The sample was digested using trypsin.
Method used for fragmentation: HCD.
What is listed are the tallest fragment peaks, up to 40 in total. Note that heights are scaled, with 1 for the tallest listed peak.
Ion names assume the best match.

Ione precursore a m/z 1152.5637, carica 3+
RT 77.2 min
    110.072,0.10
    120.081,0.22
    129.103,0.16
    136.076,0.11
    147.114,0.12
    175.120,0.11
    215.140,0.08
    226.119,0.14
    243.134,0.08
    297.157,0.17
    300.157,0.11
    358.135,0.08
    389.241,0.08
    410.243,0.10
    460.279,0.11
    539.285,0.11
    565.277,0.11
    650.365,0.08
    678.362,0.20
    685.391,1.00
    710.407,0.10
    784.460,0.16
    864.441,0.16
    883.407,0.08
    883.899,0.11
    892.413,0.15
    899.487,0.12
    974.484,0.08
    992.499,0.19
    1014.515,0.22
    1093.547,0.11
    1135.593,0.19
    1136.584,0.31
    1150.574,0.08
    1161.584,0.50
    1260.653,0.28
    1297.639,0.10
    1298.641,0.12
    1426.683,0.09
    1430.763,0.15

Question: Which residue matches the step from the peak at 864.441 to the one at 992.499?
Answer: The gap is 128.058, which matches glutamine (Q), residue mass 128.059.

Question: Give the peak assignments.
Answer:
y1 +K	147.11
y3 +LE	389.24
y4 +A	460.28
y6 +PQ	685.39
y7 +V	784.46
y8 +D	899.49
y9 +D	1014.52
y10 +F	1161.58
y11 +V	1260.65
y13 +GL	1430.76
b2 +EL	243.13
b5 +QGH	565.28
b6 +I	678.36
b7 +W	864.44
b8 +Q	992.50
b9 +T	1093.55
b10 +G	1150.57
b11 +F	1297.64
b12 +E	1426.68
b15^2 +NNE	892.41
y1-H2O	129.10
b8-H2O	974.48
b15-H2O^2	883.41
b15-NH3^2	883.90
a2	215.14
a6	650.37
int. PQ	226.12
int. PQA	297.16
int. LEG	300.16
int. ENN	358.14
int. PQAL	410.24
int. PQALE	539.29
immonium H	110.07
immonium F	120.08
b11 13C	1298.64

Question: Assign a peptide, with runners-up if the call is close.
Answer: {"ELQGHIWQTGFENNELEGLVFDDVPQALEK": "99%"}

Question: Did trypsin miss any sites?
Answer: Zero.

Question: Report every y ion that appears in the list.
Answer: y1, y3, y4, y6, y7, y8, y9, y10, y11 and y13.

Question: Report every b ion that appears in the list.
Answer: b2, b5, b6, b7, b8, b9, b10, b11, b12 and b15.